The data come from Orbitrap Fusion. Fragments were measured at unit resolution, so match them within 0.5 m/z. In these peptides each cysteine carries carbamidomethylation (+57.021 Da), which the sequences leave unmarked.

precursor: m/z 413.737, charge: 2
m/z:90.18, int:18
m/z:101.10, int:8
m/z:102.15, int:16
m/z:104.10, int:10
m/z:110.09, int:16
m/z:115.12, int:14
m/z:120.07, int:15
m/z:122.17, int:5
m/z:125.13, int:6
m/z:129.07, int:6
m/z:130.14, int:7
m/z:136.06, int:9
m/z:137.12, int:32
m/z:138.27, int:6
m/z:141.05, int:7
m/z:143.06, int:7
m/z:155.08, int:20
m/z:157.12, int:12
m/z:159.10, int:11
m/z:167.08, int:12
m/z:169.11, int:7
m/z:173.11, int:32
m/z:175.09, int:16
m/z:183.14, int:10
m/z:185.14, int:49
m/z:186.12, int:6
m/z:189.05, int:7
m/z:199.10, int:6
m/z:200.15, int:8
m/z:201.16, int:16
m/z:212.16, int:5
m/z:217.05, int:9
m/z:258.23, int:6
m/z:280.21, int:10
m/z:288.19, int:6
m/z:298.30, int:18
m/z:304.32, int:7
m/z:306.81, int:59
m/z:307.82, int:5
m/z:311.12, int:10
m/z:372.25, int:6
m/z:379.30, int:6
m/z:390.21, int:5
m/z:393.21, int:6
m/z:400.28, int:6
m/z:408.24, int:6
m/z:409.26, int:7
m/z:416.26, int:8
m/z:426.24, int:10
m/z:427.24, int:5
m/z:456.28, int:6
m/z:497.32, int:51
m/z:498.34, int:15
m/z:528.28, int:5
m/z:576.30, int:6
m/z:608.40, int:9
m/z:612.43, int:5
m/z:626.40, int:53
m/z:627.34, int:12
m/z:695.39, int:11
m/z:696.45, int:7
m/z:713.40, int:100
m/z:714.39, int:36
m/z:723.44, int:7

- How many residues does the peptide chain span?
  It contains 7 residues.

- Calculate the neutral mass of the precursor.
  The expression (m/z − 1.00728) × 2 evaluates to 825.459 Da.

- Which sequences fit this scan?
  LSEAQLR[Label:13C(6)15N(4)] - 99%

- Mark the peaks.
  167.08 is y1-H2O | 173.11 is a2 | 183.14 is b2-H2O | 185.14 is y1 | 201.16 is b2 | 280.21 is y2-H2O | 298.30 is y2 | 408.24 is y3-H2O | 409.26 is y3-NH3 | 426.24 is y3 | 497.32 is y4 | 498.34 is y4 isotope | 608.40 is y5-H2O | 626.40 is y5 | 627.34 is y5 isotope | 695.39 is y6-H2O | 713.40 is y6 | 714.39 is y6 isotope

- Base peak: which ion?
  The identity of the m/z 713.40 peak is y6: the last 6 residues (SEAQLR), charge 1+.